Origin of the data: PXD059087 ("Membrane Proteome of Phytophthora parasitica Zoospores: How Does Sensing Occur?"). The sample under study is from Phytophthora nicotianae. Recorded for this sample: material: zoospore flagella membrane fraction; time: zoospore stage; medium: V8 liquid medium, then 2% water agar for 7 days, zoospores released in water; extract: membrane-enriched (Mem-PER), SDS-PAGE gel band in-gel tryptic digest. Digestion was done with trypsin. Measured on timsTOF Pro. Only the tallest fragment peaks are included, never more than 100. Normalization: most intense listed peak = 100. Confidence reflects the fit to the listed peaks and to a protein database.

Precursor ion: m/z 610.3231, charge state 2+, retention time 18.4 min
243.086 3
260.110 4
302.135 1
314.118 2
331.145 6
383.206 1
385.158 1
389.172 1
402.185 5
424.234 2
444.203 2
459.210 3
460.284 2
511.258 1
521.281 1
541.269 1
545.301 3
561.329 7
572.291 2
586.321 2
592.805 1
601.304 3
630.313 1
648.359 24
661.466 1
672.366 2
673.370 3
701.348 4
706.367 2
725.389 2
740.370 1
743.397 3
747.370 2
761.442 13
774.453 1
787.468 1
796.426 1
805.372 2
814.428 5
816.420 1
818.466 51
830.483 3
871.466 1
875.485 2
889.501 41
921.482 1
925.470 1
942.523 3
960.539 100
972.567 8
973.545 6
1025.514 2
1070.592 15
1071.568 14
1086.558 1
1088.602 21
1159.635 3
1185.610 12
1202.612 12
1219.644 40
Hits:
* MQAAGLSTEAIK [0.99]
Molecular formula: C51H90N14O18S; Precursor mass error: +3.1 ppm; Neutral mass: 1218.632 Da
Annotated peaks: 960.54 is y10, 818.47 is y8, 889.50 is y9, 1219.64 is precursor, 648.36 is y6, 1088.60 is y11, 1070.59 is y11-H2O, 1071.57 is y11-NH3, 761.44 is y7, 561.33 is y5, 331.15 is b3, 402.19 is b4, 260.11 is b2, 942.52 is y10-H2O, 459.21 is b5, 243.09 is b2-NH3, 314.12 is b3-NH3, 460.28 is y4, 572.29 is b6, 385.16 is b4-NH3, 302.14 is int(TEA), 389.17 is int(STEA)